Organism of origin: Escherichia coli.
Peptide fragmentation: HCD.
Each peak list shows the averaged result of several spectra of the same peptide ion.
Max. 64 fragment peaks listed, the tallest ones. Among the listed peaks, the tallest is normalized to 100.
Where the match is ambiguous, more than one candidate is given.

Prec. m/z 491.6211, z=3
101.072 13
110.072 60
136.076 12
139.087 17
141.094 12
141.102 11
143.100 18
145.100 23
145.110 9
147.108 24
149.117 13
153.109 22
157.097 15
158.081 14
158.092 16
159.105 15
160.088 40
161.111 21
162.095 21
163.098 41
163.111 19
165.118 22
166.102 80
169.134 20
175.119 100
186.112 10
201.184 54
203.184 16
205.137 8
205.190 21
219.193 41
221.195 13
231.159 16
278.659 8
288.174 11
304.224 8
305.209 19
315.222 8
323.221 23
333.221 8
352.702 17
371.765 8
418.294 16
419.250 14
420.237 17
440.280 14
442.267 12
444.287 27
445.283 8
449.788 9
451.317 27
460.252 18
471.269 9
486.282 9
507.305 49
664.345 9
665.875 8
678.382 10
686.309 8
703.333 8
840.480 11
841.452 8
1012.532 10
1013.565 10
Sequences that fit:
1. (+304.21)-RPVLQDVADR (confidence 99%)
PTMs: an iTRAQ 8-plex tag on the N-terminus
Formula: C56[13C]7H109N20[15N]O19
Bonds covered: 5 of 9
Protein match: HTH-type transcriptional regulator GntR (gntR, P0ACP5)
Species: Escherichia coli
Peaks accounted for:
* 101.072 = immonium Q
* 158.092 = y1-17
* 175.119 = y1
* 231.159 = b1(2+)
* 305.209 = tag ion
* 449.788 = b5(2+)
* 460.252 = y4
* 507.305 = b6(2+)
* 686.309 = y6-17
* 703.333 = y6
* 1012.532 = y9